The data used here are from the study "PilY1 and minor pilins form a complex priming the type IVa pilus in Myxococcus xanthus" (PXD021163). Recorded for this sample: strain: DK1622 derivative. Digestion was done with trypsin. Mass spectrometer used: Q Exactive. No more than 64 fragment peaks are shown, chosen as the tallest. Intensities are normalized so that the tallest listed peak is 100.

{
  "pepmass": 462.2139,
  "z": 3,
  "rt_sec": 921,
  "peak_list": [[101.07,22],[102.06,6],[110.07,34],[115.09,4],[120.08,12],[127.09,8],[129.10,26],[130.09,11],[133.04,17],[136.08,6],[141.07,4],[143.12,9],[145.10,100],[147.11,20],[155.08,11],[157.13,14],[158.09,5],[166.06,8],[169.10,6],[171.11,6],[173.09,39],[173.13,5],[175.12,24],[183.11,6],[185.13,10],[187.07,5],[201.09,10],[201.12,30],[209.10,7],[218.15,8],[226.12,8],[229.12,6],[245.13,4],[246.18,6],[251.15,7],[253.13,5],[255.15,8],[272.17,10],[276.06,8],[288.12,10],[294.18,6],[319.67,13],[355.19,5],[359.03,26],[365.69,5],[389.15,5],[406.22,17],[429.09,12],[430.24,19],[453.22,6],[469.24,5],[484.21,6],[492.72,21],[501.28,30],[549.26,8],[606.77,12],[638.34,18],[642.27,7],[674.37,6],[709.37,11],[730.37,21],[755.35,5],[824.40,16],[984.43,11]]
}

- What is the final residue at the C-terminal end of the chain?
  That is arginine (R).

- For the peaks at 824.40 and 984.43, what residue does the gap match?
  The gap amounts to 160.03; the matching residue is cysteine (C) with carbamidomethylation at residue mass 160.03.

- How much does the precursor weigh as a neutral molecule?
  (m/z − 1.00728) × 3 = 1383.620 Da.

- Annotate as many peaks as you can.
  145.10  a2
173.09  b2
110.07  immonium H
201.12  int DL-CO
501.28  y5
175.12  y1
492.72  y9++
430.24  y4
638.34  y6
133.04  immonium C(cam)
824.40  y8
319.67  y6++
606.77  y11++
709.37  y7
984.43  y9
155.08  b2-H2O
288.12  b3
272.17  y2
549.26  y10++
276.06  int C[+57.0215]D
255.15  y2-NH3
209.10  int AH
484.21  y9-NH3++
229.12  int DL
187.07  int AD
158.09  y1-NH3
389.15  int DLC[+57.0215]
355.19  y7++

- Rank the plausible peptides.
  TADLC[+57.0215]DAHAGTPR - 99%